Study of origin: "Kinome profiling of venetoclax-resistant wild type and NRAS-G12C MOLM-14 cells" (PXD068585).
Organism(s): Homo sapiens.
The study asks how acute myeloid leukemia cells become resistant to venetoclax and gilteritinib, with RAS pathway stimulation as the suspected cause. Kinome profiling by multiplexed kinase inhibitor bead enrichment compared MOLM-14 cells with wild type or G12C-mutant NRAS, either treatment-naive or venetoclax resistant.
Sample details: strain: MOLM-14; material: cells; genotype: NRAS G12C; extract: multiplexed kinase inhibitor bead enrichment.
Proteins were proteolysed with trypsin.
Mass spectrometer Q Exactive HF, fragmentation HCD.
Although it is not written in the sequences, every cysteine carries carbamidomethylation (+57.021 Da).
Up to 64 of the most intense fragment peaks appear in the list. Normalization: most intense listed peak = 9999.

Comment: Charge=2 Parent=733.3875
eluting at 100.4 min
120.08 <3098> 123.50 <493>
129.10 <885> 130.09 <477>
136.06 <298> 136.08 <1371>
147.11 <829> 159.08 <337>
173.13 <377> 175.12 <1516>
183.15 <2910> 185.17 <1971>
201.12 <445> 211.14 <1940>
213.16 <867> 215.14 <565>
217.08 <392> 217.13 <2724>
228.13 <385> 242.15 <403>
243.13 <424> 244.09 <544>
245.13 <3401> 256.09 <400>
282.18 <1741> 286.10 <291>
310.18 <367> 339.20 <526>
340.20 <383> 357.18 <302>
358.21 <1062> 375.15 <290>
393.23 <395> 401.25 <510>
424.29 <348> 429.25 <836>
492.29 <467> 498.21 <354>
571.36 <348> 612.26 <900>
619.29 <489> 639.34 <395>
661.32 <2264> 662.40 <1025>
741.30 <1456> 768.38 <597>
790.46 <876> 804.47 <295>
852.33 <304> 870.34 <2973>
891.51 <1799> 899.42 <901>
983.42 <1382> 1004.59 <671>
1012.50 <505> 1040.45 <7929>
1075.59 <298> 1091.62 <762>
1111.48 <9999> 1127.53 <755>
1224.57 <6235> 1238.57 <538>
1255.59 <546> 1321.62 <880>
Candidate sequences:
  ASDTSLTQGIVAFR, 90%
Elemental formula: C63H104N18O22
Calculated monoisotopic mass: 1464.7573 Da
Intensity explained: 15%
Bond coverage: 9 of 13
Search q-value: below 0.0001
Organism: Homo sapiens
Neutral mass: 1464.760 Da
What each peak is:
ion	m/z
y1	175.12
y3	393.23
y4	492.29
y6	662.40
y7	790.46
y8	891.51
y9	1004.59
y10	1091.62
b2	159.08
b4	375.15
b3-H2O	256.09
immonium F	120.08